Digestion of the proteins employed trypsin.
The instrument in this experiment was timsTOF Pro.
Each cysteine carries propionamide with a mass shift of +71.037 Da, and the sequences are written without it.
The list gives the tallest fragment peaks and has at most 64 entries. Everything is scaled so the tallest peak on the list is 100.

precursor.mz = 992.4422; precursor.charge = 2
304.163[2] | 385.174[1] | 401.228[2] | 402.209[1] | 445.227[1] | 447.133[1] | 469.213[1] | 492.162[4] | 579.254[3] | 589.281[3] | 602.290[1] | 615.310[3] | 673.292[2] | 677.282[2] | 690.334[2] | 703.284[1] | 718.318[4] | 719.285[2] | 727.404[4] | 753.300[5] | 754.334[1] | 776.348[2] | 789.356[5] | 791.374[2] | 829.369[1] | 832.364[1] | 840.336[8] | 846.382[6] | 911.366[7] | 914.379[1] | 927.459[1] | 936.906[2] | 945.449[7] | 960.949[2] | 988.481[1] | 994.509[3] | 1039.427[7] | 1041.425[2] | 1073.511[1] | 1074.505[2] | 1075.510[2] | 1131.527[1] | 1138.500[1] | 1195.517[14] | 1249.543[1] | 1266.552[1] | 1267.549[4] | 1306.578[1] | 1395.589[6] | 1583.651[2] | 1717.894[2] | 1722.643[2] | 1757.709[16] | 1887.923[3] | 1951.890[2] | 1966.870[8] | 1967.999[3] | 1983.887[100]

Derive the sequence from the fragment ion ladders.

For precursor m/z 992.4422 and charge 2+: neutral mass 1982.870 Da.

Beginning at water plus a proton (19.018), read the y ions from the C-terminus:
y2 304.163: +285.145 = a gap that fits E + R, or V + W (order open)
y4 579.254: +275.091 = a gap that fits C(+71.04) + T, or M(+15.99) + Q (order open)
y5 753.300: +174.046 = C(+71.04)
y6 840.336: +87.036 = S
y7 911.366: +71.030 = A
y8 1039.427: +128.061 = Q
y9 1138.500: +99.073 = V
y10 1195.517: +57.017 = G
y11 1266.552: +71.035 = A
y12 1395.589: +129.037 = E
y14 1583.651: +188.062 = a gap that fits G + M, or S + T (order open)
y15 1757.709: +174.058 = C(+71.04)
Step from the final y ion to the whole peptide (MH+): 226.17 = a gap consistent with L/I + L/I

b series from the N-terminal end, starting value H+ (1.007):
b(n) 589.281: +588.274 = an unread stretch
b(n) 718.318: +129.037 = E
b(n) 789.356: +71.038 = A
b(n) 846.382: +57.026 = G
b(n) 945.449: +99.067 = V
b(n) 1073.511: +128.062 = Q

From these steps alone: <gap 226.17>C<gap 188.062>EAGVQASC<gap 275.091><gap 285.145>.

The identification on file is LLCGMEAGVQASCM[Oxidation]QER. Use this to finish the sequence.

Gap 226.17 -> LL (226.168)
Gap 188.062 -> GM (188.062)
Gap 275.091 -> M[Oxidation]Q (275.094)
Gap 285.145 -> ER (285.144)
Total: 1982.868 Da calculated, 1982.870 Da from the precursor.

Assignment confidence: high, 99%
Peak assignments:
- 304.163: y2
- 579.254: y4
- 589.281: b5
- 690.334: a6
- 718.318: b6
- 753.300: y5
- 789.356: b7
- 840.336: y6
- 846.382: b8
- 911.366: y7
- 945.449: b9
- 1039.427: y8
- 1073.511: b10
- 1138.500: y9
- 1195.517: y10
- 1249.543: y11-NH3
- 1266.552: y11
- 1395.589: y12
- 1583.651: y14
- 1757.709: y15